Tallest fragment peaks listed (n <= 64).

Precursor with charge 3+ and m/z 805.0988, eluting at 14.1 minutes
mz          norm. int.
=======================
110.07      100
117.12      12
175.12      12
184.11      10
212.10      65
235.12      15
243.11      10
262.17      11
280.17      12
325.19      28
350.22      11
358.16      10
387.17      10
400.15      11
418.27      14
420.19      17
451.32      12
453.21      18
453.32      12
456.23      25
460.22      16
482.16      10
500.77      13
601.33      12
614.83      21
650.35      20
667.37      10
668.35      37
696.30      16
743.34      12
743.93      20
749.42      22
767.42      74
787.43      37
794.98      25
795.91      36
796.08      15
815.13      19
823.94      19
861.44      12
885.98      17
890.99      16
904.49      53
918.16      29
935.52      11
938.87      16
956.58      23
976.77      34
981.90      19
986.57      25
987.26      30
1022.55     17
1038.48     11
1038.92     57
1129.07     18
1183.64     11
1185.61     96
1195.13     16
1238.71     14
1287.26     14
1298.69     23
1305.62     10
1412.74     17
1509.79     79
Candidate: [TMTpro]-FESVHPNIYSIYELLER
P(correct): 0.99
Monoisotopic mass: 2412.2650 Da
Precursor mass error: +4.0 ppm
Share of listed intensity explained: 50%
Backbone bonds with an ion: 9 of 16
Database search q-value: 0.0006
Protein match: Arf-GAP with GTPase, ANK repeat and PH domain-containing protein 1 (AGAP1, Q9UPQ3)
Neutral mass: 2412.275 Da
Order not shown by the fragments: F1-S3, I11-E16
Peak annotations:
110.07: Imm-H
175.12: y1
184.11: int PN-28
212.10: int PN
235.12: int HP
325.19: int PNI
614.83: b8^2
650.35: b3-18
668.35: b3
749.42: b4-18
767.42: b4
787.43: b11-18^2
823.94: y13^2
904.49: b5
935.52: y7
1022.55: y8
1185.61: y9
1298.69: y10
1412.74: y11
1509.79: y12

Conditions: The analysed material came from Homo sapiens. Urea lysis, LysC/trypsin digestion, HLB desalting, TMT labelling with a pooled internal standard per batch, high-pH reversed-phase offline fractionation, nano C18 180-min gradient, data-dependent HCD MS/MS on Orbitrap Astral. Protease used: trypsin. Spectra were acquired by HCD fragmentation; the instrument was Orbitrap Astral.